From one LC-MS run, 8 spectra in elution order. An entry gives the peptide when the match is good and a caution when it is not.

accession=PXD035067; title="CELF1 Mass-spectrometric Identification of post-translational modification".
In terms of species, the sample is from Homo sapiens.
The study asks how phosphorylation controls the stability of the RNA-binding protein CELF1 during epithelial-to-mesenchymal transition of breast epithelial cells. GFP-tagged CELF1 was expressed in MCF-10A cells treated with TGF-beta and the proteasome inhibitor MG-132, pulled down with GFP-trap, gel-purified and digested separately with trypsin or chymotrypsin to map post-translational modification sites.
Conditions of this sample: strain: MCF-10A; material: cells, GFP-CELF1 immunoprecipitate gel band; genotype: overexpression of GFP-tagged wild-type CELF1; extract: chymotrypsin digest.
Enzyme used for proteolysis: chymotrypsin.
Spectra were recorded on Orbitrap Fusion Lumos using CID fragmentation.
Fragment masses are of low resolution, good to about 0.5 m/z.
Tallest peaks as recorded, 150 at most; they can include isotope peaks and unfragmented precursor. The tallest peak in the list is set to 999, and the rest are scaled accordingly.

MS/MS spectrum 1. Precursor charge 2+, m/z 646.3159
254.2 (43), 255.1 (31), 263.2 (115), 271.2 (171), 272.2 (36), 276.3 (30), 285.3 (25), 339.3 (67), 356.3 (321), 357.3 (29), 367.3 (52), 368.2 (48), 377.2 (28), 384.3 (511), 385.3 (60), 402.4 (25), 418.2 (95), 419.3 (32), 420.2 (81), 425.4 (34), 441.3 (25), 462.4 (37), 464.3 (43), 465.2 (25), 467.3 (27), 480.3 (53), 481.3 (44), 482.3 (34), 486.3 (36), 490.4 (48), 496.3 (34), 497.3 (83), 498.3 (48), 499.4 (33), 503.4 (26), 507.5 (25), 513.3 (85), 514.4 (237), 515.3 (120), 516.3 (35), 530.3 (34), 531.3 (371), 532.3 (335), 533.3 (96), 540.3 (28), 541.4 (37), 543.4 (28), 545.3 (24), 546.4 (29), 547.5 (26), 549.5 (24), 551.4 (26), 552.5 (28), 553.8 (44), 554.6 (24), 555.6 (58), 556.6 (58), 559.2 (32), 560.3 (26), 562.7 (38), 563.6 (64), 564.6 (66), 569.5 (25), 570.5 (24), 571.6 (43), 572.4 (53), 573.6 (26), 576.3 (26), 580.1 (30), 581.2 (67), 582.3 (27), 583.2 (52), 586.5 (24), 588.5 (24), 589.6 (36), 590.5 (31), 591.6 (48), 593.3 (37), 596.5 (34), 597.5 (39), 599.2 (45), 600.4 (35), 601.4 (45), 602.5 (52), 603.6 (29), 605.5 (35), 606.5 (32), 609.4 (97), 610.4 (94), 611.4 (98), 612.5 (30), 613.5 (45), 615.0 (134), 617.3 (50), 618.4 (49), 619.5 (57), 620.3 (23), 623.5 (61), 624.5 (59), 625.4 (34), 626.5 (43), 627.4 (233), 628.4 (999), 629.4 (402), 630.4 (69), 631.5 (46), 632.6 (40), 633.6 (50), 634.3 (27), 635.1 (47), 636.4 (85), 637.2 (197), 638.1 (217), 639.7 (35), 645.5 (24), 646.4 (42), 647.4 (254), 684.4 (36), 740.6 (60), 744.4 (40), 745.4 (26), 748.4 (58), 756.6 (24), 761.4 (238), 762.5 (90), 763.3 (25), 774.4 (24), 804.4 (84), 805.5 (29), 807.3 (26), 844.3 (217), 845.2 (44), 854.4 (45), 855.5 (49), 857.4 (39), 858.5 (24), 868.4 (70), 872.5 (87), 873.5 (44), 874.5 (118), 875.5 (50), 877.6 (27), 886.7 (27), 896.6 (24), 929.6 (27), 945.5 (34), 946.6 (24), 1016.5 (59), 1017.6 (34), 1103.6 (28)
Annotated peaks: 420.2 is y5; 533.3 is y6 +L; 761.4 is y9 +NGG; 874.5 is y10 +L; 945.5 is y11 +A; 418.2 is b5; 531.3 is b6 +L; 872.5 is b10; 929.6 is b11 +G; 1103.6 is b13 +SS; 572.4 is y7-H2O; 513.3 is b6-H2O; 627.4 is b7-H2O; 628.4 is b7-NH3; 855.5 is b10-NH3; 637.2 is precursor-H2O^2+; 419.3 is b5 isotope; 573.6 is y7-H2O isotope; 629.4 is b7-NH3 isotope; 762.5 is y9 isotope; 873.5 is b10 isotope; 875.5 is y10 isotope; 946.6 is y11 isotope
Candidate: AGM[+15.9949]AALNGGLGSSGL [90%]
Mass error: -5.1 ppm

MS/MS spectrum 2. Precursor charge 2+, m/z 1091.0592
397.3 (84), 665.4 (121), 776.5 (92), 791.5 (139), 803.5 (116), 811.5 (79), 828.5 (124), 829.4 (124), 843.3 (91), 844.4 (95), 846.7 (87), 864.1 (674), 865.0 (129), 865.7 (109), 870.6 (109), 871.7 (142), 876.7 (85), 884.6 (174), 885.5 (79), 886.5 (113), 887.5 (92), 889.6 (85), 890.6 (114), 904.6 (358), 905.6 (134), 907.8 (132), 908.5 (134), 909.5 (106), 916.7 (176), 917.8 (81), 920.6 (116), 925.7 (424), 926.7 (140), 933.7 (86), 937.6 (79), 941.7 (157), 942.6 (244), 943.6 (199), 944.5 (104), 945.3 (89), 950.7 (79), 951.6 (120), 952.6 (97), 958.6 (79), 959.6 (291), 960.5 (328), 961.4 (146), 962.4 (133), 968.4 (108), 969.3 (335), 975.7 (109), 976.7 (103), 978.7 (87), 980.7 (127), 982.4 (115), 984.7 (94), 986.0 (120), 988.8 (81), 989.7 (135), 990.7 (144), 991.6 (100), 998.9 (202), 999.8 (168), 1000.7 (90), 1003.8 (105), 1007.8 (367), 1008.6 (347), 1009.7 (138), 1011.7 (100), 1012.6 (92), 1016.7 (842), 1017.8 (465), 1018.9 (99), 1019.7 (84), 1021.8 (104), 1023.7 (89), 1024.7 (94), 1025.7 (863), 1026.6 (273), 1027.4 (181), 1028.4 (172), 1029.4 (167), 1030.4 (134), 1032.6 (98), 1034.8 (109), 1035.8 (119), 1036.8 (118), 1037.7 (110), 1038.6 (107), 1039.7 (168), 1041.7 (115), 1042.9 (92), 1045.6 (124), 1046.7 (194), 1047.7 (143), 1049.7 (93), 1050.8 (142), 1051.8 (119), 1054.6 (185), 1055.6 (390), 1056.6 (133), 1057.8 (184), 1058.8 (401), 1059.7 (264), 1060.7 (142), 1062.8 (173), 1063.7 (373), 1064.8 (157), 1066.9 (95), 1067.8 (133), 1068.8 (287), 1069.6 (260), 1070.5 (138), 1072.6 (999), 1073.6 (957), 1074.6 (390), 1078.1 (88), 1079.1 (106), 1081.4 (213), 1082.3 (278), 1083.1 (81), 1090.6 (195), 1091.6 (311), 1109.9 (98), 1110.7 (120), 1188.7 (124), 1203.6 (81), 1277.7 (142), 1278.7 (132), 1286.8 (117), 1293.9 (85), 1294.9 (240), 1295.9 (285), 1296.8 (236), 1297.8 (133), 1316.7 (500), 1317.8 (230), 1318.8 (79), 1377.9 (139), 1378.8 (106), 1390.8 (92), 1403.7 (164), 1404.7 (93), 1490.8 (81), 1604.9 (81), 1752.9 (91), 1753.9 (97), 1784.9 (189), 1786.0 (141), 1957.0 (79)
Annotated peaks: 978.7 is y10; 1277.7 is y13 +GQN; 1390.8 is y14 +I; 1784.9 is y18; 397.3 is b4; 791.5 is b8; 904.6 is b9 +I; 1203.6 is b12 +GQN; 1316.7 is b13 +I; 1403.7 is b14 +S; 1490.8 is b15 +S; 1604.9 is b16 +N; 925.7 is b19^2+ +SSA; 1025.7 is b21^2+ +SI; 886.5 is b9-H2O; 1072.6 is b11-NH3; 1082.3 is precursor-H2O^2+; 905.6 is b9 isotope; 1278.7 is y13 isotope; 1317.8 is b13 isotope; 1404.7 is b14 isotope; 1786.0 is y18 isotope
Candidate: KPGNPPAEIGQNISSNSSASIL [90%]
Mass error: -1.6 ppm

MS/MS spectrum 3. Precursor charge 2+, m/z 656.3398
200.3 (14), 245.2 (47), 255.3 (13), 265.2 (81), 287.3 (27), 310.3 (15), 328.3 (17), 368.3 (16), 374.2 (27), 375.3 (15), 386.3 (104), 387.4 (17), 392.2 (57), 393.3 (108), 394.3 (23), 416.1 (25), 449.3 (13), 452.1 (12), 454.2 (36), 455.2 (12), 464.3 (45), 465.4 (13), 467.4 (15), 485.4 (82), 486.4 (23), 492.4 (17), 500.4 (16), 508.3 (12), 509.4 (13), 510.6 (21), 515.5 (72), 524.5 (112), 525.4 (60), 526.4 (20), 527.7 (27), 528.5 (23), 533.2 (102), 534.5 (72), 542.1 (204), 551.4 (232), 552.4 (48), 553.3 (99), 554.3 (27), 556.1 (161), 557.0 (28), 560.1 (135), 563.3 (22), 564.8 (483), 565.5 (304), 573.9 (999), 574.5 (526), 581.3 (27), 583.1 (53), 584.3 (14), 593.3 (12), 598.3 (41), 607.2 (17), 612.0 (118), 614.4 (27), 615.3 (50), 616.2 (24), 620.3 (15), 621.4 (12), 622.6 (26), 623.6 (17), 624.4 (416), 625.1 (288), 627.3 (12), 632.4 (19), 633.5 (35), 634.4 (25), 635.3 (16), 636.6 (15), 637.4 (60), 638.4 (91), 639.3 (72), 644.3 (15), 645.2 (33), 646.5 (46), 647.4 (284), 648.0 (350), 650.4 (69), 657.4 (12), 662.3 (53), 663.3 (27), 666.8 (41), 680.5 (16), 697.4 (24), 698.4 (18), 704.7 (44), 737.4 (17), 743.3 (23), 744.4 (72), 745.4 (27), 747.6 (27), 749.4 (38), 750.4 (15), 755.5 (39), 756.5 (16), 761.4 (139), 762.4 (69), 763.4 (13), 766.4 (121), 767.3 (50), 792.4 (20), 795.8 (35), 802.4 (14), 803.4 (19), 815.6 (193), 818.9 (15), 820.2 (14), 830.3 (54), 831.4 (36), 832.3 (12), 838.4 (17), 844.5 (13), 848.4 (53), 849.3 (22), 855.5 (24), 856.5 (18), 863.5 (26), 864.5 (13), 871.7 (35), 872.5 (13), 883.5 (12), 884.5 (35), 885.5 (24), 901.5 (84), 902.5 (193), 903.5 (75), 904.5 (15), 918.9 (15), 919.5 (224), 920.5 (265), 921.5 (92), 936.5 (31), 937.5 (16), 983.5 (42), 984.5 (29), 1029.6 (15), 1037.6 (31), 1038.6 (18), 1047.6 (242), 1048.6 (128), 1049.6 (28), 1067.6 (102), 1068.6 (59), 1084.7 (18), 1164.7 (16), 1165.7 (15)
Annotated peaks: 265.2 is y2 +VF; 393.3 is y3 +K; 464.3 is y4 +A; 551.4 is y5 +S; 650.4 is y6 +V; 749.4 is y7 +V; 863.5 is y8 +N; 920.5 is y9 +G; 1067.6 is y10 +F; 245.2 is b2 +M[+15.9949]P; 392.2 is b3 +F; 563.3 is b5 +GN; 662.3 is b6 +V; 761.4 is b7 +V; 848.4 is b8 +S; 919.5 is b9 +A; 1047.6 is b10 +K; 524.5 is b10^2+; 374.2 is b3-H2O; 645.2 is b6-NH3; 744.4 is b7-NH3; 901.5 is b9-H2O; 902.5 is b9-NH3; 564.8 is b11-H2O^2+; 573.9 is b11^2+ or y11-H2O^2+; 647.4 is precursor-H2O^2+; 394.3 is y3 isotope; 465.4 is y4 isotope; 552.4 is y5 isotope; 663.3 is b6 isotope; 745.4 is b7-NH3 isotope; 750.4 is y7 isotope; 762.4 is b7 isotope; 849.3 is b8 isotope; 864.5 is y8 isotope; 921.5 is y9 isotope; 1048.6 is b10 isotope; 1068.6 is y10 isotope
Candidate: M[+15.9949]PFGNVVSAKVF [99%]
Mass error: -3.2 ppm

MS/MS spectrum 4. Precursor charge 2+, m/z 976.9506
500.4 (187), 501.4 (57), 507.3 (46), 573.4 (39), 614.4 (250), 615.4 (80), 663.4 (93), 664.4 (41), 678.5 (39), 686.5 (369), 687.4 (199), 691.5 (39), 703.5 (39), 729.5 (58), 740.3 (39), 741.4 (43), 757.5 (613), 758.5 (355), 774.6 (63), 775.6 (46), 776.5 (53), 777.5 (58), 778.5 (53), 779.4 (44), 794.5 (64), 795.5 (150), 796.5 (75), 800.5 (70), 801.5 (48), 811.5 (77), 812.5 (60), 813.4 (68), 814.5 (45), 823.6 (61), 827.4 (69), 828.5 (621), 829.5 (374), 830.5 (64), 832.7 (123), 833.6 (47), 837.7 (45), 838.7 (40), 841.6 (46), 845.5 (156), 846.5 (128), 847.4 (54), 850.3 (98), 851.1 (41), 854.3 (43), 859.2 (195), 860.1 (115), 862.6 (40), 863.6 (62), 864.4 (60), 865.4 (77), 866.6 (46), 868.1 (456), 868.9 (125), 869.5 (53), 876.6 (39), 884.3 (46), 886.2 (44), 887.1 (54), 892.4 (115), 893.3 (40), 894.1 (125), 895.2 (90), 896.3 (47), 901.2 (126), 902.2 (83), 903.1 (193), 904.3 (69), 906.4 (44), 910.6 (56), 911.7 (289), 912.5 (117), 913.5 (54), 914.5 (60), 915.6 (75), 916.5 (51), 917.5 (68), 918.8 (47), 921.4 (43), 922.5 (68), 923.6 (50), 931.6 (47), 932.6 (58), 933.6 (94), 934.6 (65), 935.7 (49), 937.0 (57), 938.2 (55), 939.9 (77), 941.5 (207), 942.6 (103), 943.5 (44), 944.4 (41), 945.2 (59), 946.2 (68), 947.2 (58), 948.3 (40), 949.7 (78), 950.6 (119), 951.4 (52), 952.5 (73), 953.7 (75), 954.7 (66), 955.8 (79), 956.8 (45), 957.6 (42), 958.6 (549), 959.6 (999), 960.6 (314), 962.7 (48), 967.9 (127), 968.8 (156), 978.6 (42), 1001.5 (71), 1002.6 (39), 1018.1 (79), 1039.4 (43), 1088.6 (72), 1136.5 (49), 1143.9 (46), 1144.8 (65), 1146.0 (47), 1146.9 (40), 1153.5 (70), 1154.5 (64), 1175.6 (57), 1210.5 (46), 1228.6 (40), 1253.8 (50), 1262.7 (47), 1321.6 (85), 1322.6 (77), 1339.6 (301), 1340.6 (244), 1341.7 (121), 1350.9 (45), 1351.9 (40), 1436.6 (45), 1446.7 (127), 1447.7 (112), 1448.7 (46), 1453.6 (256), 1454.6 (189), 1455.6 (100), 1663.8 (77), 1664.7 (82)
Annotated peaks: 500.4 is y5; 614.4 is y6 +N; 800.5 is y8 +SV; 914.5 is y9 +N; 1001.5 is y10 +S; 1088.6 is y11 +S; 1175.6 is y12 +S; 1262.7 is y13 +S; 1446.7 is y15 +PS; 507.3 is b6; 865.4 is b10; 952.5 is b11 +S; 1039.4 is b12 +S; 1153.5 is b13 +N; 1339.6 is b15 +SV; 1453.6 is b16 +N; 1663.8 is b18 +PI; 1136.5 is b13-NH3; 1321.6 is b15-H2O; 1436.6 is b16-NH3; 663.4 is a8; 967.9 is precursor-H2O^2+; 501.4 is y5 isotope; 615.4 is y6 isotope; 866.6 is b10 isotope; 1002.6 is y10 isotope; 1154.5 is b13 isotope; 1340.6 is b15 isotope; 1447.7 is y15 isotope; 1454.6 is b16 isotope; 1664.7 is b18 isotope
Candidate: TSSGSSPSSSSSNSVNPIASL [90%]
Mass error: -5.3 ppm

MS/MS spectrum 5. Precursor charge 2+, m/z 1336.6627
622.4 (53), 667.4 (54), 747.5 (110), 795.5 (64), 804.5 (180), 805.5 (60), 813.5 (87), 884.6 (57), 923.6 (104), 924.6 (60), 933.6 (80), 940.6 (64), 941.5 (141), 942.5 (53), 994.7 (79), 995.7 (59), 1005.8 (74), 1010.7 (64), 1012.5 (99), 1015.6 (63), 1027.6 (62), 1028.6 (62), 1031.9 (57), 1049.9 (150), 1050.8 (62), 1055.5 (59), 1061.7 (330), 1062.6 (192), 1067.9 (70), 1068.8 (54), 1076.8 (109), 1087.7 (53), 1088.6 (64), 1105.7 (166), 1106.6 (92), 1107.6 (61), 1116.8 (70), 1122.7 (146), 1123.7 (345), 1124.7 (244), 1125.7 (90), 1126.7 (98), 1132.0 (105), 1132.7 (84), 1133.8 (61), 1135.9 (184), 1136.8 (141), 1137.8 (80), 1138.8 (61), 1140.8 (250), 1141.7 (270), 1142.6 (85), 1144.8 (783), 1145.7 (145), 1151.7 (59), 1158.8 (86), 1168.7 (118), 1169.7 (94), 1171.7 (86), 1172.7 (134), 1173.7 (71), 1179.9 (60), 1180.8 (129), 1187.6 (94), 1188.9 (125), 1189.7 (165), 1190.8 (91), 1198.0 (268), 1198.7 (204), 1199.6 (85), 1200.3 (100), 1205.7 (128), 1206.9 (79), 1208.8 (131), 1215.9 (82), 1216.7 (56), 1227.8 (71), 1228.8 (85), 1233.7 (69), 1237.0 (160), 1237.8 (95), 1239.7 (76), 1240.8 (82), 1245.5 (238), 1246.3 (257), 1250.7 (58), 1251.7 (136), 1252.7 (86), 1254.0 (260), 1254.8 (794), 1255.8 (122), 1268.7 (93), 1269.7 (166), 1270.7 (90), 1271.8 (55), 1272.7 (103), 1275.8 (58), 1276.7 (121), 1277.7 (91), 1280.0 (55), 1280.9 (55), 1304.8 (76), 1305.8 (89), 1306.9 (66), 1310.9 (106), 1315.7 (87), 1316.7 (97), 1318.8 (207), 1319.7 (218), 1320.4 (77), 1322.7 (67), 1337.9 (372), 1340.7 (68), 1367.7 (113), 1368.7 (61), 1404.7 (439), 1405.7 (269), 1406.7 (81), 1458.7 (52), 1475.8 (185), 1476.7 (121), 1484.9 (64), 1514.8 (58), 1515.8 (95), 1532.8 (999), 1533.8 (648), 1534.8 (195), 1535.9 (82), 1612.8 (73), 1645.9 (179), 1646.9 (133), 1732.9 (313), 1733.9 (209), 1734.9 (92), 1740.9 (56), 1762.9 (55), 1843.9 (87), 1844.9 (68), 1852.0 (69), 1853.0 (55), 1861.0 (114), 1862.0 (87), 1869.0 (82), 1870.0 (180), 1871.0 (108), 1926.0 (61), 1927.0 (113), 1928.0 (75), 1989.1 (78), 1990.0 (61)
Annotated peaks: 747.5 is y7; 804.5 is y8 +G; 933.6 is y9 +E; 1061.7 is y10 +K; 1189.7 is y11 +Q; 1276.7 is y12 +S; 1404.7 is y14 +AG; 1475.8 is y15 +A; 1532.8 is y16 +G; 1645.9 is y17 +I; 1732.9 is y18 +S; 1861.0 is y19 +Q; 1989.1 is y20 +Q; 1158.8 is y23^2+ +LLT; 1215.9 is y24^2+ +N; 940.6 is b8; 1027.6 is b9 +S; 1268.7 is b12 +IGA; 1869.0 is b18; 1926.0 is b19 +G; 1172.7 is y11-NH3; 1315.7 is y13-H2O; 1316.7 is y13-NH3; 1458.7 is y15-NH3; 1514.8 is y16-H2O; 1843.9 is y19-NH3; 795.5 is b7-NH3; 923.6 is b8-NH3; 1010.7 is b9-NH3; 1122.7 is b10-H2O; 1123.7 is b10-NH3; 1250.7 is b12-H2O; 1251.7 is b12-NH3; 1322.7 is b13-NH3; 1852.0 is b18-NH3; 1240.8 is a12; 1140.8 is b10 or b23^2+; 805.5 is y8 isotope; 924.6 is b8-NH3 isotope; 1062.6 is y10 isotope; 1124.7 is b10-NH3 isotope; 1173.7 is y11-NH3 isotope; 1190.8 is y11 isotope; 1252.7 is b12-NH3 isotope; 1277.7 is y12 isotope; 1405.7 is y14 isotope; 1476.7 is y15 isotope; 1533.8 is y16 isotope; 1646.9 is y17 isotope; 1733.9 is y18 isotope; 1844.9 is y19-NH3 isotope; 1853.0 is b18-NH3 isotope; 1862.0 is y19 isotope; 1990.0 is y20 isotope
Candidate: NQNLLTQQSIGAAGSQKEGPEGANLF [99%]
Mass error: -3.5 ppm

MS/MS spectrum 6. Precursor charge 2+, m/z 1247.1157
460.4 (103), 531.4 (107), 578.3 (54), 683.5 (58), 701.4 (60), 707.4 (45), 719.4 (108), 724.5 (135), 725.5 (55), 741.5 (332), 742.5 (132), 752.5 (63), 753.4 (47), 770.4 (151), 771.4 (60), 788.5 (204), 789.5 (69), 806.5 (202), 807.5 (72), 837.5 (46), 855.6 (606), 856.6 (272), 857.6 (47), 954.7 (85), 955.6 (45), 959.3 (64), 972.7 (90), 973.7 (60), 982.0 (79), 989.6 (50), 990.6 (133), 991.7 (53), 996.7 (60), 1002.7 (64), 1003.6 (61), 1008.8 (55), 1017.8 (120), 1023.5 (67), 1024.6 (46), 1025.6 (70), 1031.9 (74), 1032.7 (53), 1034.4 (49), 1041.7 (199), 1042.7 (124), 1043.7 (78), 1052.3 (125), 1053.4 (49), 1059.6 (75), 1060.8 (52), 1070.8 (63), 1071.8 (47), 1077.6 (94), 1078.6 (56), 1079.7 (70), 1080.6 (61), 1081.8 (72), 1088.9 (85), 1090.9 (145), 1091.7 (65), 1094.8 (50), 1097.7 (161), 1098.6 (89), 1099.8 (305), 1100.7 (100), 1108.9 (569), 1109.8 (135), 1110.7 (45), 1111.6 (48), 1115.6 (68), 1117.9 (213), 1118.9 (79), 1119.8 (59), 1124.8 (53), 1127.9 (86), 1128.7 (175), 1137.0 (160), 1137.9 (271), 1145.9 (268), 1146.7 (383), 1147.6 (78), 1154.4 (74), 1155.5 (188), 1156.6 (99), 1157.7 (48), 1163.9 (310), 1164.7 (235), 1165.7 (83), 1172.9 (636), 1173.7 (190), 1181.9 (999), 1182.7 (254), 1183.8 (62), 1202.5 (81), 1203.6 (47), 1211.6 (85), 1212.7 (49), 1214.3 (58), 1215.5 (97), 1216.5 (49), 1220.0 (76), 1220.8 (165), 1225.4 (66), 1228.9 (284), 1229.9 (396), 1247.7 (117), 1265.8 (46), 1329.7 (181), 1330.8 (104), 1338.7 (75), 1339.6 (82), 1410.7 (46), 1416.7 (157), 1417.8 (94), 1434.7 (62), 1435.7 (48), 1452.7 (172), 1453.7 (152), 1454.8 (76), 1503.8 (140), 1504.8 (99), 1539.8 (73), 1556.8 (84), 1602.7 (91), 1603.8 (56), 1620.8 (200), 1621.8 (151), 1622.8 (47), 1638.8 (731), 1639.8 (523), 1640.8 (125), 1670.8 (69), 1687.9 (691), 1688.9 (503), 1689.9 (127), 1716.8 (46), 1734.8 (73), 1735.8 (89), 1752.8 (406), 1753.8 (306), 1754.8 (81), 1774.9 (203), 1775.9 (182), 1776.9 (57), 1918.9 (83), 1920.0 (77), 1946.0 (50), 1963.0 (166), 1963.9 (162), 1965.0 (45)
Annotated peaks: 460.4 is y5; 531.4 is y6 +A; 741.5 is y8 +PI; 855.6 is y9 +N; 954.7 is y10 +V; 1041.7 is y11 +S; 1329.7 is y14 +SSN; 1416.7 is y15 +S; 1503.8 is y16 +S; 1687.9 is y18 +PS; 1774.9 is y19 +S; 1918.9 is y21 +GS; 719.4 is b8; 806.5 is b9 +S; 990.6 is b11 +PS; 1077.6 is b12 +S; 1338.7 is b15 +SSS; 1452.7 is b16 +N; 1539.8 is b17 +S; 1638.8 is b18 +V; 1752.8 is b19 +N; 1963.0 is b21 +PI; 724.5 is y8-NH3; 837.5 is y9-H2O; 1670.8 is y18-NH3; 701.4 is b8-H2O; 788.5 is b9-H2O; 1059.6 is b12-H2O; 1434.7 is b16-H2O; 1620.8 is b18-H2O; 1734.8 is b19-H2O; 1735.8 is b19-NH3; 1946.0 is b21-NH3; 725.5 is y8-NH3 isotope; 742.5 is y8 isotope; 807.5 is b9 isotope; 856.6 is y9 isotope; 955.6 is y10 isotope; 991.7 is b11 isotope; 1042.7 is y11 isotope; 1060.8 is b12-H2O isotope; 1078.6 is b12 isotope; 1330.8 is y14 isotope; 1417.8 is y15 isotope; 1453.7 is b16 isotope; 1504.8 is y16 isotope; 1639.8 is b18 isotope; 1688.9 is y18 isotope; 1753.8 is b19 isotope; 1775.9 is y19 isotope; 1920.0 is y21 isotope; 1963.9 is b21 isotope
Candidate: SVLTSSGSSPSSSSSNSVNPIASLGAL [99%]
Mass error: -3.0 ppm

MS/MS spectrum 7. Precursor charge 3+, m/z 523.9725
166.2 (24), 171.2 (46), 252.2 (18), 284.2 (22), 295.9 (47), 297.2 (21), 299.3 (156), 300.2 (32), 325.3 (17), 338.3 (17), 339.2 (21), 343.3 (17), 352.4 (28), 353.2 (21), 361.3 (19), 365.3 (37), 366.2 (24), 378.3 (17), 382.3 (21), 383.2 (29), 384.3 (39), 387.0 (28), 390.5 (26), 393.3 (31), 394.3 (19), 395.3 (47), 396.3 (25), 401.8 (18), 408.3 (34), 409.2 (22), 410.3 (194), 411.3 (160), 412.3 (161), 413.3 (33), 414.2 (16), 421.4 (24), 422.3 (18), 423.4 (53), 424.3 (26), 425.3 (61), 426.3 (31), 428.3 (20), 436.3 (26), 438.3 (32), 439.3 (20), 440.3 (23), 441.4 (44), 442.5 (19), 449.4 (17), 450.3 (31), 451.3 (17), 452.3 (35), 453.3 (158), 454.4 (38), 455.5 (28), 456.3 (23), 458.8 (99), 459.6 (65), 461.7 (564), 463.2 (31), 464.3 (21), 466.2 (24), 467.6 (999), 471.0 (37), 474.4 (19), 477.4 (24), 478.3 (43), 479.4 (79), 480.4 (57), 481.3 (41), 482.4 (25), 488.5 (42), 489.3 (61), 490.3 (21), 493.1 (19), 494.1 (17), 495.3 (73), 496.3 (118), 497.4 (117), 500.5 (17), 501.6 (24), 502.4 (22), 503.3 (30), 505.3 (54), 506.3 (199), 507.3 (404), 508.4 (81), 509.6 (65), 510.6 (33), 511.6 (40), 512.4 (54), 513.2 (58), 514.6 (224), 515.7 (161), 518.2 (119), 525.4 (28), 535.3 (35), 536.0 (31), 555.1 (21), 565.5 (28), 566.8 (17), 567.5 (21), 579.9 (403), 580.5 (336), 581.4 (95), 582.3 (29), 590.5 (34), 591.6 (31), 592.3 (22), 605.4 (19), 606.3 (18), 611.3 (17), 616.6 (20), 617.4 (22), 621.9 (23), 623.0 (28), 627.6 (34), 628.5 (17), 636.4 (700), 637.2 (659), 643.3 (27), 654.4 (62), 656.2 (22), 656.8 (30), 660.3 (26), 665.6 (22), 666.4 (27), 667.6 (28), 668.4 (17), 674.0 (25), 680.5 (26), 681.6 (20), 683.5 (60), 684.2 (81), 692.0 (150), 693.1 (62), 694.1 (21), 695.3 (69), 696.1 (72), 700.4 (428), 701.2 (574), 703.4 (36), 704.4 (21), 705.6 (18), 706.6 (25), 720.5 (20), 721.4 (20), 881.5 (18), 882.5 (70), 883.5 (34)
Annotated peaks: 703.4 is y5; 458.8 is y7^2+ +NV; 579.9 is y9^2+ +LE; 636.4 is y10^2+ +I; 700.4 is y11^2+ +Q; 467.6 is y11^3+; 299.3 is b3 +GLQ; 412.3 is b4 +I; 654.4 is b6 +LE; 507.3 is b5-H2O; 518.2 is precursor-H2O^3+; 413.3 is b4 isotope; 508.4 is b5-H2O isotope; 704.4 is y5 isotope
Candidate: GLQILENVIKTRW [99%]
Mass error: -5.2 ppm

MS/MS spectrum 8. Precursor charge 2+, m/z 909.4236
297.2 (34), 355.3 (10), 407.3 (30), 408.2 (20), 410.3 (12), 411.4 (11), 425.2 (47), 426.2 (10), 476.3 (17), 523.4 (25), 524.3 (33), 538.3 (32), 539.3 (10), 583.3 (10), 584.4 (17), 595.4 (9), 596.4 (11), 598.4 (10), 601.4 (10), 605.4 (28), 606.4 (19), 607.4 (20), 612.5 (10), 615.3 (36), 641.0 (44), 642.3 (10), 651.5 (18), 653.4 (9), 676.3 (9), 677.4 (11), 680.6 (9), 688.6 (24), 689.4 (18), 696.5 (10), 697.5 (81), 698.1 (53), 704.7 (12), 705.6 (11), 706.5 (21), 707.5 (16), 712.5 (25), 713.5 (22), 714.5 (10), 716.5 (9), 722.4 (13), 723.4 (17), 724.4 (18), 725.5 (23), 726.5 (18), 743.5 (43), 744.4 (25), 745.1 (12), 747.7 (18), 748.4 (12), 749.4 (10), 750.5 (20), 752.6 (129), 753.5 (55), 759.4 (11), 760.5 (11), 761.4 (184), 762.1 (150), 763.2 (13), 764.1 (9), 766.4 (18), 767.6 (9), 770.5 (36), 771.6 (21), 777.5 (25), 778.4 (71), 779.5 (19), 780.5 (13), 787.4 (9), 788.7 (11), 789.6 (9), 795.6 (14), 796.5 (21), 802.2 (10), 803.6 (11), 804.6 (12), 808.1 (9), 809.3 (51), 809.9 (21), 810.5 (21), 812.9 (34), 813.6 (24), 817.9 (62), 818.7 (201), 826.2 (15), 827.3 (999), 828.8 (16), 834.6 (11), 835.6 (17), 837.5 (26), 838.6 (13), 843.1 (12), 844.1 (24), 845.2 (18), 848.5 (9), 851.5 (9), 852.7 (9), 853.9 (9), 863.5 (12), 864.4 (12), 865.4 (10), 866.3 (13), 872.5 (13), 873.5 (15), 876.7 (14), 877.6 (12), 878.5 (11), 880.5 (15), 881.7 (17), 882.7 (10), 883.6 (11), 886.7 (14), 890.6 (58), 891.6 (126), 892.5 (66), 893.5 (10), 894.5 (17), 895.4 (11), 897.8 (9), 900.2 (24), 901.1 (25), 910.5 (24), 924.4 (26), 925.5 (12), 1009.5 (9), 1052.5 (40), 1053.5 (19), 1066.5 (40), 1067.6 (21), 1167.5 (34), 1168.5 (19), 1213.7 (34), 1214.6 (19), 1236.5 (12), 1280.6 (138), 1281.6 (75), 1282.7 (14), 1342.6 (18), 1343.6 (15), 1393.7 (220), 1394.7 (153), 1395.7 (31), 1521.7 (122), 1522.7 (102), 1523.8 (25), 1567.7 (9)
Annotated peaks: 297.2 is y2 +MF; 425.2 is y3 +Q; 538.3 is y4 +L; 1066.5 is y9; 1213.7 is y10 +F; 605.4 is b5; 924.4 is b8 +FGD; 1052.5 is b9 +Q; 1167.5 is b10 +D; 1280.6 is b11 +L; 1393.7 is b12 +L; 697.5 is b12^2+; 1521.7 is b13 +Q; 761.4 is b13^2+; 827.3 is b14^2+ +M; 407.3 is y3-H2O; 752.6 is b13-H2O^2+ or b6; 426.2 is y3 isotope; 539.3 is y4 isotope; 925.5 is b8 isotope; 1053.5 is b9 isotope; 1067.6 is y9 isotope; 1168.5 is b10 isotope; 1214.6 is y10 isotope; 1281.6 is b11 isotope; 1394.7 is b12 isotope; 1522.7 is b13 isotope
Candidate: HLPQEFGDQDLLQMF [50%] / HLPQEFGDQDILQMF [50%]